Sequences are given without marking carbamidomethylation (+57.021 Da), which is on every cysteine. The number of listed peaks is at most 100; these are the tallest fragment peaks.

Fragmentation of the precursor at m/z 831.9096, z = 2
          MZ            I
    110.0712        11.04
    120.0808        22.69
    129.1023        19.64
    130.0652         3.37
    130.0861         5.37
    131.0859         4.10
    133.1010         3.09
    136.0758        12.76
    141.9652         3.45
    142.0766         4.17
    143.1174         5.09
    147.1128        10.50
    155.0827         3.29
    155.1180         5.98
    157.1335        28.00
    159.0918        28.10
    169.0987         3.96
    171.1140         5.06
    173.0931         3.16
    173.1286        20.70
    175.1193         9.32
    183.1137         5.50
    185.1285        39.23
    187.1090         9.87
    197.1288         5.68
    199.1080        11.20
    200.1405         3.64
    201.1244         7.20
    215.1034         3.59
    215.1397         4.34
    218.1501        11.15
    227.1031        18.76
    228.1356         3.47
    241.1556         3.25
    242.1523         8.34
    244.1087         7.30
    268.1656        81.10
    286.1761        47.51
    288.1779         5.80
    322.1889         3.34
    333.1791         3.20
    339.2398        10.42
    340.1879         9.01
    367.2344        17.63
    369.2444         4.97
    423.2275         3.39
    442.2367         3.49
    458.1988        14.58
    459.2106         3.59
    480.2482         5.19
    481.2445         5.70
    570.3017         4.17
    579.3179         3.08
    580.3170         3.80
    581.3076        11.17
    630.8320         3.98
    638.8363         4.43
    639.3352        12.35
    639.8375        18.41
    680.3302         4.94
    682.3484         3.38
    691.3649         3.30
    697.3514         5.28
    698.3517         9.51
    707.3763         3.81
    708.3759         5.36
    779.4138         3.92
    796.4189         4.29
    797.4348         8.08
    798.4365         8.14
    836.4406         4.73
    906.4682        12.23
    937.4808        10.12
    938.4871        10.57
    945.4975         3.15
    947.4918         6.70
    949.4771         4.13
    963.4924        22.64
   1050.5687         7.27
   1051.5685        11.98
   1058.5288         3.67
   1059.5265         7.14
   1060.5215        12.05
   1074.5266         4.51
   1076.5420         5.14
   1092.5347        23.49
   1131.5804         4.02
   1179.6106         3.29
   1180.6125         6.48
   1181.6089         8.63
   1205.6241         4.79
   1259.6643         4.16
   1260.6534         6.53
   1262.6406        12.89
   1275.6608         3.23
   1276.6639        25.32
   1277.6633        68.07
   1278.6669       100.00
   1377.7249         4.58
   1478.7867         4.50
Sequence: DVWGIEGP[+15.9949]IDAAFTR
ID confidence: possible
Precursor neutral mass: 1661.805 Da
What each peak is: 120.0808 immonium F, 159.0918 immonium W, 175.1193 y1, 187.1090 a2, 215.1034 b2, 458.1988 b4, 680.3302 y6, 906.4682 y8, 963.4924 y9, 1074.5266 y10-H2O, 1092.5347 y10, 1205.6241 y11, 1262.6406 y12

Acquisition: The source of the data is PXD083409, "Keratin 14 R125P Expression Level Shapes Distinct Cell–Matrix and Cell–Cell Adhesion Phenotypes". The sample under study is from Homo sapiens. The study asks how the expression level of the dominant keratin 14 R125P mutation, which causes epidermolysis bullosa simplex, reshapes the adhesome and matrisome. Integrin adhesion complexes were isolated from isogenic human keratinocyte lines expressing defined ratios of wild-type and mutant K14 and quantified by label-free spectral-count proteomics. Protease: trypsin. Measured on Q Exactive HF.